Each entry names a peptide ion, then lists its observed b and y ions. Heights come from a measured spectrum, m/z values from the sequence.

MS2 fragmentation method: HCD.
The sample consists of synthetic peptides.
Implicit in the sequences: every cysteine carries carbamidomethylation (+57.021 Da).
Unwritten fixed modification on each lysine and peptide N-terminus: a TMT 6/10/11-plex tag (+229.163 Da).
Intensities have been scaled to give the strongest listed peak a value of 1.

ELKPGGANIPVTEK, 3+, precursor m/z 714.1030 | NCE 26
359.213|0.02 b1; 376.276|0.10 y1; 401.747|0.12 y5^2; 415.281|0.10 b3^2
458.289|0.02 y6^2; 472.297|0.01 b2; 492.318|0.02 b5^2; 505.318|0.02 y2
520.829|0.02 b6^2; 556.347|0.05 b7^2; 606.366|0.12 y3; 613.369|0.45 b8^2
669.911|1.00 b9^2; 705.434|0.07 y4; 718.437|0.02 b10^2; 767.971|0.07 b11^2
802.487|0.72 y5; 818.495|0.02 b12^2; 829.555|0.04 b3; 835.006|0.03 y12^2
883.017|0.03 b13^2; 891.548|0.03 y13^2; 915.571|0.02 y6; 1029.614|0.02 y7
1225.730|0.03 b8; 1311.747|0.04 y11; 1338.815|0.07 b9

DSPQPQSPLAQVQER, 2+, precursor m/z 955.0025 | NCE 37
175.119|0.35 y1; 304.162|0.06 y2; 345.197|0.88 b1; 432.229|0.81 b2
470.764|0.01 y8^2; 529.282|0.09 b3; 531.289|0.11 y4; 626.836|0.06 y11^2
657.341|1.00 b4; 659.347|0.11 y5; 730.384|0.13 y6; 754.393|0.03 b5
843.468|0.04 y7; 882.452|0.23 b6; 940.521|0.46 y8; 969.484|0.24 b7
1027.553|0.26 y9; 1066.537|0.01 b8; 1155.612|0.08 y10; 1179.621|0.06 b9
1250.658|0.06 b10; 1252.664|0.90 y11; 1378.716|0.05 b11; 1380.723|0.06 y12
1477.785|0.39 b12; 1564.808|0.31 y14; 1734.886|0.04 b14

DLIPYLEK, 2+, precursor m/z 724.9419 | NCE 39
345.197|0.78 b1; 376.276|0.35 y1; 439.763|0.02 y5^2; 458.281|1.00 b2
505.318|0.14 y2; 571.365|0.54 b3; 618.402|0.10 y3; 668.418|0.01 b4
781.466|0.04 y4; 831.481|0.03 b5; 878.518|0.55 y5; 944.565|0.01 b6
991.603|0.03 y6

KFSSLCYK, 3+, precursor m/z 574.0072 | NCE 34
294.218|0.48 b1^2; 350.189|0.18 y3^2; 367.752|0.28 b2^2; 376.276|0.72 y1
411.268|0.51 b3^2; 454.784|1.00 b4^2; 511.326|0.57 b5^2; 539.339|0.67 y2
587.428|0.18 b1; 591.341|0.68 b6^2; 672.873|0.23 b7^2; 699.370|0.85 y3
812.454|0.30 y4; 899.486|0.25 y5; 908.561|0.12 b4; 986.518|0.20 y6
1133.586|0.12 y7

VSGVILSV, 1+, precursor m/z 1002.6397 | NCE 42
205.118|0.02 y2; 329.239|0.38 b1; 416.271|0.32 b2; 473.292|1.00 b3
572.361|0.63 b4; 685.445|0.15 b5; 798.529|0.02 b6

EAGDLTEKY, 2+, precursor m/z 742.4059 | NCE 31
359.213|0.40 b1; 430.250|0.20 b2; 487.271|0.06 b3; 539.339|0.38 y2
602.298|1.00 b4; 651.869|0.38 b8^2; 668.382|0.16 y3; 715.382|0.19 b5
769.429|0.24 y4; 816.430|0.17 b6; 882.513|0.58 y5; 945.473|0.37 b7
997.540|0.10 y6; 1054.562|0.28 y7; 1125.599|0.47 y8

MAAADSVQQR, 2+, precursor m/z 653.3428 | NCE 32
175.119|0.27 y1; 303.178|0.06 y2; 361.211|0.32 b1; 431.236|0.04 y3
432.248|0.19 b2; 503.285|0.14 b3; 530.305|0.03 y4; 574.322|0.11 b4
617.337|1.00 y5; 689.349|0.91 b5; 732.363|0.07 y6; 776.381|0.23 b6
803.401|0.13 y7; 874.438|0.25 y8; 875.449|0.29 b7; 945.475|0.43 y9
1003.508|0.20 b8; 1131.567|0.15 b9

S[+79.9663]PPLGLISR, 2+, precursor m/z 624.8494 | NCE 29
175.119|0.09 y1; 262.151|0.03 y2; 273.174|0.03 y5^2; 375.235|0.01 y3
397.169|1.00 b1; 426.769|0.02 y8^2; 545.341|0.02 y5; 704.358|0.01 b4
755.477|0.02 y7; 761.380|0.02 b5; 852.530|0.85 y8; 874.464|0.04 b6
987.548|0.02 b7

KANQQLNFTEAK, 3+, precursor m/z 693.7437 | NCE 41
294.218|0.08 b1^2; 329.736|0.07 b2^2; 376.276|0.37 y1; 386.758|0.32 b3^2
447.313|0.52 y2; 450.787|0.57 b4^2; 514.816|1.00 b5^2; 571.358|0.27 b6^2
576.355|0.30 y3; 587.428|0.15 b1; 628.380|0.36 b7^2; 658.465|0.06 b2
677.403|0.38 y4; 701.914|0.04 b8^2; 752.438|0.01 b9^2; 772.508|0.15 b3
816.959|0.01 b10^2; 824.472|0.20 y5; 900.567|0.14 b4; 938.514|0.18 y6
1028.625|0.11 b5; 1051.599|0.07 y7; 1141.709|0.02 b6; 1179.657|0.02 y8
1255.752|0.04 b7

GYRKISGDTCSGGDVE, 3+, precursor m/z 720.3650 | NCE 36
148.060|0.33 y1; 247.129|0.19 y2; 668.393|0.61 b8^2; 718.917|0.06 b9^2
798.932|0.06 b10^2; 842.448|0.06 b11^2; 870.959|0.08 b12^2; 899.470|0.08 b13^2
956.983|1.00 b14^2

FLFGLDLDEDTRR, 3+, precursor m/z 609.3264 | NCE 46
166.114|0.04 y2^2; 175.119|0.95 y1; 216.638|0.78 y3^2; 274.151|0.11 y4^2
331.220|0.03 y2; 338.672|0.33 y5^2; 377.239|1.00 b1; 396.186|0.06 y6^2
432.268|0.15 y3; 452.728|0.21 y7^2; 490.323|0.93 b2; 547.295|0.06 y4
595.294|0.05 y10^2; 637.391|0.40 b3; 668.828|0.05 y11^2; 694.413|0.71 b4
725.370|0.03 y12^2; 807.497|0.06 b5; 922.524|0.23 b6